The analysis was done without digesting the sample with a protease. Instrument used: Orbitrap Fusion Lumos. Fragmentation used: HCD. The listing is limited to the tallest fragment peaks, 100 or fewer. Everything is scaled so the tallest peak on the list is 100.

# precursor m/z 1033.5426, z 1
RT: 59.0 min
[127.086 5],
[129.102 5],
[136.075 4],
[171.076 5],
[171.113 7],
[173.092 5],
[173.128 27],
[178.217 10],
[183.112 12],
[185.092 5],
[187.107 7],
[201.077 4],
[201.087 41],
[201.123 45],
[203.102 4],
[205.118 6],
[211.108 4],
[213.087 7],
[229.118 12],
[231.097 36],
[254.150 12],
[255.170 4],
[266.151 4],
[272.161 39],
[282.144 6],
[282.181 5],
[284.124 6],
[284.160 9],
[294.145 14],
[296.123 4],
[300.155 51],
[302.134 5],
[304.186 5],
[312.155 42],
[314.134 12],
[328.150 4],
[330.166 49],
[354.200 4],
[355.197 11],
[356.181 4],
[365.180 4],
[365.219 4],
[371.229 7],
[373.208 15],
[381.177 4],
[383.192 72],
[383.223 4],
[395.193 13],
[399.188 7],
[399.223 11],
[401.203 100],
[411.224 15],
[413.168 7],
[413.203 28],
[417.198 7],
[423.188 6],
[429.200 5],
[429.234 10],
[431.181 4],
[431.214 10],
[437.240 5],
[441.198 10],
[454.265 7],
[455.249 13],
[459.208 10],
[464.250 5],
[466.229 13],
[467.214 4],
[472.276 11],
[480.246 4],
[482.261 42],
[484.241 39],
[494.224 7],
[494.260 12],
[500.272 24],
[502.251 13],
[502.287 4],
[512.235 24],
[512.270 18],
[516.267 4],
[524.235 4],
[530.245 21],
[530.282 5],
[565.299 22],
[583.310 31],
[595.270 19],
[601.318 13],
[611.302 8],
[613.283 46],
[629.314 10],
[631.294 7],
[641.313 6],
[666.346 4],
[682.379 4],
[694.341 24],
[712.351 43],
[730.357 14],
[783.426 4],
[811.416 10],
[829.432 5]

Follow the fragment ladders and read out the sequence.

The precursor's neutral mass is 1032.535 Da, given m/z 1033.5426 and charge 1+.

b ladder from the N-terminus, baseline proton = 1.007:
b2 201.123: +200.116 = a gap consistent with L/I + S, or T + V
b3 272.161: +71.038 = A
b4 401.203: +129.042 = E
b5 500.272: +99.069 = V
b6 601.318: +101.046 = T
b7 730.357: +129.039 = E
b8 829.432: +99.075 = V
From the final b ion to the full peptide (MH+, water subtracted): 186.10 = a gap consistent with S + V

So far the sequence reads [200.116 Da]AEVTEV[186.10 Da], with masses in place of the unread parts.

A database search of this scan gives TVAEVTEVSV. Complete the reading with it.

200.116 Da is TV, whose residues add up to 200.116.
186.10 Da is SV, whose residues add up to 186.100.
Peptide mass: 1032.534 Da (calculated).

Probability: 99%
Fragment matches: 173.128 (a2) | 187.107 (y2-H2O) | 201.123 (b2) | 205.118 (y2) | 272.161 (b3) | 282.144 (internal VAE-H2O) | 300.155 (internal VAE) | 304.186 (y3) | 312.155 (internal EVT-H2O) | 330.166 (internal EVT) | 373.208 (a4) | 399.223 (internal VAEV) | 401.203 (b4) | 417.198 (internal TEVS) | 429.234 (internal VTEV) | 459.208 (internal EVTE) | 472.276 (a5) | 482.261 (b5-H2O) | 500.272 (b5) | 516.267 (y5-H2O) | 583.310 (b6-H2O) | 601.318 (b6) | 712.351 (b7-H2O) | 730.357 (b7) | 811.416 (b8-H2O) | 829.432 (b8)